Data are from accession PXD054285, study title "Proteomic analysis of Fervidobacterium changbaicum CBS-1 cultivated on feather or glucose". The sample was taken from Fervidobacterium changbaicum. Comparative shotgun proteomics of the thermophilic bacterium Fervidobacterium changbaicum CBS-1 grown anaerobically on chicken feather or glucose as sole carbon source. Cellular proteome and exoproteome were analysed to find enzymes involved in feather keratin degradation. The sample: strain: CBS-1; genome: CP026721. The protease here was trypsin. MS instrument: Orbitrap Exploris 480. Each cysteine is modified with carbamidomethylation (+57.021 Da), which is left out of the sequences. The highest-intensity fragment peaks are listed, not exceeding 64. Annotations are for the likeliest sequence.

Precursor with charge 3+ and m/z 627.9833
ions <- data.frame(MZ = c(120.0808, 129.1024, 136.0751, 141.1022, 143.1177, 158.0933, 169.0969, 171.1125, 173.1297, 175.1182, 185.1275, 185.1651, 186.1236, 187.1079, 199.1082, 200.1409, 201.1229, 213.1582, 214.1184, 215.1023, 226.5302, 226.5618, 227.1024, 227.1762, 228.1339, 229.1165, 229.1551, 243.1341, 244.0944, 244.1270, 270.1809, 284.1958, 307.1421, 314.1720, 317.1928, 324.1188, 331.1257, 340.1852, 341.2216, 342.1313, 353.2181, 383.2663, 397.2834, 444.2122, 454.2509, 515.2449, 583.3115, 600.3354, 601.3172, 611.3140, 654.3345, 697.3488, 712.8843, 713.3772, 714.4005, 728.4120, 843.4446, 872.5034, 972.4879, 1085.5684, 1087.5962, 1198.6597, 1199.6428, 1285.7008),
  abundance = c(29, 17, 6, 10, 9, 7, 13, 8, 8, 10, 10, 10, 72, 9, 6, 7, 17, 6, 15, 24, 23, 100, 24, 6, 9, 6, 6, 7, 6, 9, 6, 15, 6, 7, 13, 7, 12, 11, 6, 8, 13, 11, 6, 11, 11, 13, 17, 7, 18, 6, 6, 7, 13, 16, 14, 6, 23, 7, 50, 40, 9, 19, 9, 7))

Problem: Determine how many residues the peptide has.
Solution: 16 residues.

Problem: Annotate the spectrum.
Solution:
  120.0808 immonium F
  158.0933 y1-NH3
  175.1182 y1
  186.1236 a2
  214.1184 b2
  317.1928 y3
  324.1188 int(EDP-H2O)
  340.1852 int(PEL)
  342.1313 int(EDP)
  454.2509 y4
  601.3172 y5
  712.8843 y12 2+
  714.4005 y6
  843.4446 y7
  972.4879 y8
  1085.5684 y9
  1198.6597 y10

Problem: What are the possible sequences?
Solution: NVEDPELLEEIFHAAR [99%]

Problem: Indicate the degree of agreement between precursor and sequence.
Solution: The theoretical value, m/z 627.9829, yields a relative error of +0.7 ppm.

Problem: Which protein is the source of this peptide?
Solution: [FeFe] hydrogenase H-cluster radical SAM maturase HydG (CBS1_09590, A0ABX5QU18), residues 58 to 73.